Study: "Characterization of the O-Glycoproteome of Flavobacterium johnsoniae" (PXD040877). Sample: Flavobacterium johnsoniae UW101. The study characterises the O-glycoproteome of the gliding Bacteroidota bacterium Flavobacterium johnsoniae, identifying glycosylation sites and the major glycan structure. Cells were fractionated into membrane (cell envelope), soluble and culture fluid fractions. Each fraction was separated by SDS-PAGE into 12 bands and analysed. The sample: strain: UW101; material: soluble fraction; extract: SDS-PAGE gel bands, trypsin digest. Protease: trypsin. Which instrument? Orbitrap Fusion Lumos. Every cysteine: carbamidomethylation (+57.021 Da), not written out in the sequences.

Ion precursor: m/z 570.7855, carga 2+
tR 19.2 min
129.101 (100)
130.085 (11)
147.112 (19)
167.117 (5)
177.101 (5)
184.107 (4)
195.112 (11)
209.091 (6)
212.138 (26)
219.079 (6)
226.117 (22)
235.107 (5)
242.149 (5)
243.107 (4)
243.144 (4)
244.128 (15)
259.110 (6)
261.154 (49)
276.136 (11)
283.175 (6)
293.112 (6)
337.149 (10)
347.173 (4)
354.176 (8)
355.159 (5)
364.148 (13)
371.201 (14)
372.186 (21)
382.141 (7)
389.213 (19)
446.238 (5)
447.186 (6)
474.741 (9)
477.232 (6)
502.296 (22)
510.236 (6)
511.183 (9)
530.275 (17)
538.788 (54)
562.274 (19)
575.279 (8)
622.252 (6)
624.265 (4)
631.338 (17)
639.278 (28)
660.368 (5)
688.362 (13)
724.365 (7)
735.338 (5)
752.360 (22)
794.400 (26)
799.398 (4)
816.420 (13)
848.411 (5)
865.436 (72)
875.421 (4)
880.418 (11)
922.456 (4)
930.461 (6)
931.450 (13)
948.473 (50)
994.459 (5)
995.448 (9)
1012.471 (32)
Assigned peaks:
147.112 y1 +K
261.154 y2 +N
389.213 y3 +Q
502.296 y4 +I
631.338 y5 +E
794.400 y6 +Y
865.436 y7 +A
1012.471 y8 +M[Oxidation]
276.136 b2 +KM[Oxidation]
347.173 b3 +A
510.236 b4 +Y
639.278 b5 +E
752.360 b6 +I
880.418 b7 +Q
994.459 b8 +N
129.101 y1-H2O
130.085 y1-NH3
243.144 y2-H2O
244.128 y2-NH3
371.201 y3-H2O
372.186 y3-NH3
848.411 y7-NH3
948.473 y8-CH4SO
995.448 y8-NH3
212.138 b2-CH4SO
259.110 b2-NH3
283.175 b3-CH4SO
446.238 b4-CH4SO
575.279 b5-CH4SO
622.252 b5-NH3
688.362 b6-CH4SO
735.338 b6-NH3
816.420 b7-CH4SO
930.461 b8-CH4SO
724.365 a6
538.788 prec-CH4SO^2
562.274 prec-NH3^2
219.079 internal M[Oxidation]A
235.107 internal AY
242.149 internal IQ
243.107 internal QN
293.112 internal YE
364.148 internal AYE
382.141 internal M[Oxidation]AY
477.232 internal AYEI
511.183 internal M[Oxidation]AYE
Sequence: KM[Oxidation]AYEIQNK
Match confidence: 99%
Theoretical neutral mass: 1139.5645 Da | Precursor error: -7.0 ppm | Bond coverage: 8 of 8 | Protein: Small ribosomal subunit protein bS6 (rpsF, A5FE77) | Protein positions: 47-55 | Precursor neutral mass: 1139.556 Da | Order not fixed by the main ion series: none